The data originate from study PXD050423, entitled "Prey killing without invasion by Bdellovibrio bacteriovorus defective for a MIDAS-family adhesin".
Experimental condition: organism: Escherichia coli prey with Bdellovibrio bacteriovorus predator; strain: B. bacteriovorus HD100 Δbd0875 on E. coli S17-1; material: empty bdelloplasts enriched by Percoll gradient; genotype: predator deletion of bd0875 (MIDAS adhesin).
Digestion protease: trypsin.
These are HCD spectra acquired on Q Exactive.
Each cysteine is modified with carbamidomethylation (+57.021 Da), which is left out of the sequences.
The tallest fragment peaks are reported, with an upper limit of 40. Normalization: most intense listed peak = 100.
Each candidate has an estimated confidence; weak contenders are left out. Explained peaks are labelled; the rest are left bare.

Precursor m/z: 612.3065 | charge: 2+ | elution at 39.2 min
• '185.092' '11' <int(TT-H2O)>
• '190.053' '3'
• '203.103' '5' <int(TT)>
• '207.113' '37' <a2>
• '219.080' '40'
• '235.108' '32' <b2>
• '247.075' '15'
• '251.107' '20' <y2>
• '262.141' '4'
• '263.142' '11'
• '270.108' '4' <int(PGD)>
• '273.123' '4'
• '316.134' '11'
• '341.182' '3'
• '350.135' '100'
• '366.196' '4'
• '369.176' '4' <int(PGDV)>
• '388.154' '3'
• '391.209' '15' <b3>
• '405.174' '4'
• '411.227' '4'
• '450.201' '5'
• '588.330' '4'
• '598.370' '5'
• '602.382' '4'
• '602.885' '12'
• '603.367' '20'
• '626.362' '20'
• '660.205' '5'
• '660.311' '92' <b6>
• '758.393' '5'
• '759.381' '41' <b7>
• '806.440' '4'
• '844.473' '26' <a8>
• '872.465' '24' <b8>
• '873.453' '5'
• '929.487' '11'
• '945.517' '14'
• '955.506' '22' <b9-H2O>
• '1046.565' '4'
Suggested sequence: AYRPGDVLTTM
Estimated confidence: very high, 99%
Also possible: -
Calculated mass: 1222.6016 Da | Bonds covered: 6 of 10 | Observed mass: 1222.598 Da